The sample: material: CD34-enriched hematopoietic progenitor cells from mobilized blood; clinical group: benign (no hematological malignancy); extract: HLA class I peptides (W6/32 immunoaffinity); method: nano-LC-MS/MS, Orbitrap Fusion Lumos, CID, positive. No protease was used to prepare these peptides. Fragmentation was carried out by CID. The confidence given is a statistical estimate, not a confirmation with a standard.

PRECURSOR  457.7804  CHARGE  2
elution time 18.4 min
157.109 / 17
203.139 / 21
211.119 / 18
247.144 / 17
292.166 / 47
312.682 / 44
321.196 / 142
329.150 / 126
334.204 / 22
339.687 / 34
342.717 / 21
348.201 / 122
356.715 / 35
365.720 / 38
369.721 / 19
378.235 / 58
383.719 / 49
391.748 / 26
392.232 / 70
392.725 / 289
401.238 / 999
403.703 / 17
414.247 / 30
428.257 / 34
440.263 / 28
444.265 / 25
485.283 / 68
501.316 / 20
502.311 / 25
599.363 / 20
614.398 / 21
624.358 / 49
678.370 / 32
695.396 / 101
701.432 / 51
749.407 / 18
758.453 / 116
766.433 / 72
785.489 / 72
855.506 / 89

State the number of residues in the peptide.
Peptide length = 9 residues.

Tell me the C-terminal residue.
L/I, leucine or isoleucine.

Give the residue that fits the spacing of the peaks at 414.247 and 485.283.
For a gap of 71.036, the match is alanine (A), with residue mass 71.037.

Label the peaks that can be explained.
| m/z | ion |
|---|---|
| 203.139 | y2 |
| 501.316 | y5 |
| 614.398 | y6 |
| 701.432 | y7 |
| 758.453 | y8 |
| 414.247 | b4 |
| 485.283 | b5 |
| 321.196 | b6++ |
| 356.715 | b7++ |
| 392.232 | b8++ |
| 624.358 | b6-NH3 |
| 312.682 | b6-NH3++ |
| 695.396 | b7-NH3 |
| 348.201 | b7-NH3++ |
| 766.433 | b8-NH3 |
| 383.719 | b8-NH3++ |

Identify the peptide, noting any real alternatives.
RGSLARAAL
P(correct): 99%
Lower-ranked matches: none in contention

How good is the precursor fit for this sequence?
A theoretical m/z of 457.7802 puts the error at +0.5 ppm.